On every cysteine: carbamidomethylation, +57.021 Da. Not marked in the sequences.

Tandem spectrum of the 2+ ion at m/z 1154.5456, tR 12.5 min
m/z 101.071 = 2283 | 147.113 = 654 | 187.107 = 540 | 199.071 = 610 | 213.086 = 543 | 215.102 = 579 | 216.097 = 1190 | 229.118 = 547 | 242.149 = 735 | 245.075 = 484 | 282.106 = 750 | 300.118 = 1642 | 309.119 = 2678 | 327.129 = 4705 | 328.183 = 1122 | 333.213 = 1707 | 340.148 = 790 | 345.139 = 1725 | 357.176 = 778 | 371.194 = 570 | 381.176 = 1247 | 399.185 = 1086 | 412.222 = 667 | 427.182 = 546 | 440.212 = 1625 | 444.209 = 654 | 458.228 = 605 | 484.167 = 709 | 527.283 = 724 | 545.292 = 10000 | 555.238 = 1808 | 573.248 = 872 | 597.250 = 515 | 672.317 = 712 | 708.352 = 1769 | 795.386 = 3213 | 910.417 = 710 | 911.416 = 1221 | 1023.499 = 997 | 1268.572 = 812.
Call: ESQIDVLQQDELDSYPDSVK
Posterior probability: 99%
Modifications: none; Elemental formula: C98H154N24O40; Calculated monoisotopic mass: 2307.0754 Da; Error: +0.5 ppm; Bonds covered: 11 of 19; Residues the ladder does not order: E1-Q3, L7-E11, P16-D17, S18-V19
What each peak is:
101.071,imm Q
147.113,y1
187.107,SV internal
199.071,b2-H2O
213.086,PD internal
215.102,DV internal
216.097,SQ internal
229.118,ID internal
242.149,QI internal
245.075,DE internal
282.106,PDS-H2O internal
300.118,PDS internal
327.129,b3-H2O
328.183,IDV internal
333.213,y3
345.139,b3
357.176,QID internal
399.185,PDSV internal
440.212,b4-H2O
444.209,SQID internal
458.228,b4
527.283,y5-H2O
545.292,y5
555.238,b5-H2O
573.248,b5
672.317,b6
708.352,y6
795.386,y7
910.417,y8
1023.499,y9
1268.572,b11-NH3

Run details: Digestion protease: trypsin. These spectra were measured on Orbitrap Fusion Lumos.